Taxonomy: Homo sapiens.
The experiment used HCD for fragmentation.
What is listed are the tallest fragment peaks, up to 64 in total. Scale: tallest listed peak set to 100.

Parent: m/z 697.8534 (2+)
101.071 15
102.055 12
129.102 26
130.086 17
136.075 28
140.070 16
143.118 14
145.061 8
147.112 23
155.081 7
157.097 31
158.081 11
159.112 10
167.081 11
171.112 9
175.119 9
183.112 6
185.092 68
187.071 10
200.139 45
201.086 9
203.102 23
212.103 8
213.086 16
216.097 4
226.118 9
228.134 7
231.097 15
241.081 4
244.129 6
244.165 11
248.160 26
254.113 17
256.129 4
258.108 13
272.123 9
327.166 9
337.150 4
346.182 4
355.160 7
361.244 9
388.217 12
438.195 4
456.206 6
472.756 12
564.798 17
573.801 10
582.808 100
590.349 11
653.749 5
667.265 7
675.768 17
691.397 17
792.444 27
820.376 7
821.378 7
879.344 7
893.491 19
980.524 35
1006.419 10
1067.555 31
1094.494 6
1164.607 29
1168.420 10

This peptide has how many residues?
The peptide has 13 residues.

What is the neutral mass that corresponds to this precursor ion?
1393.692 Da, where the mass equals 2 times (m/z − 1.00728).

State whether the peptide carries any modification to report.
No, none to report.

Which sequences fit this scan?
ETPSSTTTTQITK
Match probability: 0.99
Also possible: none found

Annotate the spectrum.
y11 2+ = 582.808 | internal PS = 185.092 | y9 = 980.524 | internal PS-CO = 157.097 | y10 = 1067.555 | y11 = 1164.607 | y7 = 792.444 | y1-H2O = 129.102 | y2 = 248.160 | a2 = 203.102 | y1 = 147.112 | y8 = 893.491 | y6 = 691.397 | internal PSS-H2O = 254.113 | y1-NH3 = 130.086 | b2-H2O = 213.086 | b2 = 231.097 | Imm-Q = 101.071 | a1 = 102.055 | y5 = 590.349 | internal PS-H2O = 167.081 | y11-H2O 2+ = 573.801 | internal PSS = 272.123 | y3 = 361.244

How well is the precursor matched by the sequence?
m/z (calc) = 697.8541; error = -1.0 ppm.

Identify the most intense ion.
The peak at m/z 582.808 is the ion y11 2+, which here means the last 11 residues (PSSTTTTQITK), charge 2+.

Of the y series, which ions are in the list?
y1, y2, y3, y5, y6, y7, y8, y9, y10 and y11.

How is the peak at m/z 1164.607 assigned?
Identity of m/z 1164.607: y11 - the last 11 residues (PSSTTTTQITK), charge 1+.